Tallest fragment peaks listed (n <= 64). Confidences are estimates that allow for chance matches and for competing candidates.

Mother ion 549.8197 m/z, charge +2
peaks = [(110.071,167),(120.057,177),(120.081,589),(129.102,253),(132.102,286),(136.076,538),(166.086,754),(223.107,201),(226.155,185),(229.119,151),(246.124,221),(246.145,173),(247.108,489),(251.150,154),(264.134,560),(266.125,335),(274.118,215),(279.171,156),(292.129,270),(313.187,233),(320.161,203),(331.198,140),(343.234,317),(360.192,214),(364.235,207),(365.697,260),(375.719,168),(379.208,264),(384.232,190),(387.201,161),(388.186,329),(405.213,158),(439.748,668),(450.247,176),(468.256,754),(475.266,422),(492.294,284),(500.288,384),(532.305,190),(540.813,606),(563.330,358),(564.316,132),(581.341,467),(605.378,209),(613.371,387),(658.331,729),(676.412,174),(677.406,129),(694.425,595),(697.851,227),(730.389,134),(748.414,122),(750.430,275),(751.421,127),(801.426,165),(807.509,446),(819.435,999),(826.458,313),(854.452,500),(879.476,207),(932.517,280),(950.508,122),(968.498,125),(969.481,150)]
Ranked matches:
1) QYILIHQAL, probability 99%
Modifications: none | Formula: C52H83N13O13 | Error: +1.4 ppm | Intensity explained: 52% | Backbone bonds with an ion: 6 of 8 | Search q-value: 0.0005 | Source protein: Receptor-type tyrosine-protein phosphatase C (PTPRC, P08575) | Order taken from the database: Q1-Y2, Q7-A8
Fragment assignments: 132.102 y1, 331.198 y3, 468.256 y4, 581.341 y5, 694.425 y6, 807.509 y7, 292.129 b2, 405.213 b3, 313.187 y3-H2O, 450.247 y4-H2O, 564.316 y5-NH3, 274.118 b2-H2O, 387.201 b3-H2O, 388.186 b3-NH3, 500.288 b4-H2O, 613.371 b5-H2O, 750.430 b6-H2O, 751.421 b6-NH3, 375.719 b6-H2O++, 879.476 b7-NH3, 439.748 b7-H2O++, 950.508 b8-NH3, 475.266 b8-H2O++, 264.134 a2, 540.813 precursor-H2O++, 251.150 int IH, 266.125 int HQ, 364.235 int LIH, 379.208 int IHQ, 492.294 int LIHQ, 110.071 Imm-H, 136.076 Imm-Y

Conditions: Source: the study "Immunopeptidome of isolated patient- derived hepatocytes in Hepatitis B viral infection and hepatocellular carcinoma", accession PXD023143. The sample under study is from Homo sapiens. Conditions of this sample: extract: HLA-I bound peptides (immunoprecipitation). The spectra come from peptides that were not subjected to protease digestion. Spectra were acquired by HCD fragmentation; the instrument was Orbitrap Fusion Lumos.